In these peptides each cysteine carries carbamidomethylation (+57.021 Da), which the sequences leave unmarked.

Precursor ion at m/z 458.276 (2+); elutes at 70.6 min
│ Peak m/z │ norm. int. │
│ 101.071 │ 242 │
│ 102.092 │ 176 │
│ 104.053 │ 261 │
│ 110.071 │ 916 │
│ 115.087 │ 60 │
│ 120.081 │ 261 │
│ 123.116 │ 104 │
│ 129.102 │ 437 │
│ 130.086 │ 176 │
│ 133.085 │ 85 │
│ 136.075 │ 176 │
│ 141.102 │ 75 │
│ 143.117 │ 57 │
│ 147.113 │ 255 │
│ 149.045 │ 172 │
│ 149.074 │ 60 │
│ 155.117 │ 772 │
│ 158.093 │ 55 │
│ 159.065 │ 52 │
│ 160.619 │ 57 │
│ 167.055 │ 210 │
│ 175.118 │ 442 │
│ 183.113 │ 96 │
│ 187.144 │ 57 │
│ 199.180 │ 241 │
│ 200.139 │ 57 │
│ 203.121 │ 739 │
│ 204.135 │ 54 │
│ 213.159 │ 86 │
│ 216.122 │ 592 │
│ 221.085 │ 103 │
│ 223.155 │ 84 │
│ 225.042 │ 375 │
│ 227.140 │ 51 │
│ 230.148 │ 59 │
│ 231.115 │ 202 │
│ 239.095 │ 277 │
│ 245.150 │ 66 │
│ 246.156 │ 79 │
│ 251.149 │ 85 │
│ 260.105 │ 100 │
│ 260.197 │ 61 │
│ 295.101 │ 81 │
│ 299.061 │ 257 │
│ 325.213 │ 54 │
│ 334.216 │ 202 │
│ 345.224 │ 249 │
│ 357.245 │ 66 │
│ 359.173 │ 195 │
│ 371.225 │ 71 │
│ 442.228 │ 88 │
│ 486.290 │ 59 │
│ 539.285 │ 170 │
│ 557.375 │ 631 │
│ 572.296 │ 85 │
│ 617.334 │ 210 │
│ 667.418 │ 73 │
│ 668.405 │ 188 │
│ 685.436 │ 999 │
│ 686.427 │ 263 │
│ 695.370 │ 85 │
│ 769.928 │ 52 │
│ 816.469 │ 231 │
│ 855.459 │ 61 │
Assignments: 175.118 -> y1; 246.156 -> y2; 345.224 -> y3; 557.375 -> y5; 685.436 -> y6; 816.469 -> y7; 231.115 -> b2; 359.173 -> b3; 158.093 -> y1-NH3; 668.405 -> y6-NH3; 203.121 -> a2; 101.071 -> imm Q; 104.053 -> imm M
Possible sequences:
1. VMQVLVAR (99%)
Chemical formula: C40H74N12O10S
Calculated mass: 914.5372 Da
Share of listed intensity explained: 35%
Protein match: Calpain-11 (CAPN11, Q9UMQ6)
Observed mass: 914.537 Da
Stretches of unproven order: V4-L5

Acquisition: Species: Homo sapiens. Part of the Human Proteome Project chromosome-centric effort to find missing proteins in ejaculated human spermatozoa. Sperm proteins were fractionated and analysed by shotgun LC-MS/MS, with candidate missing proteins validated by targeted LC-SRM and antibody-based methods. Peptides were generated by digestion with trypsin. Fragmentation technique: HCD.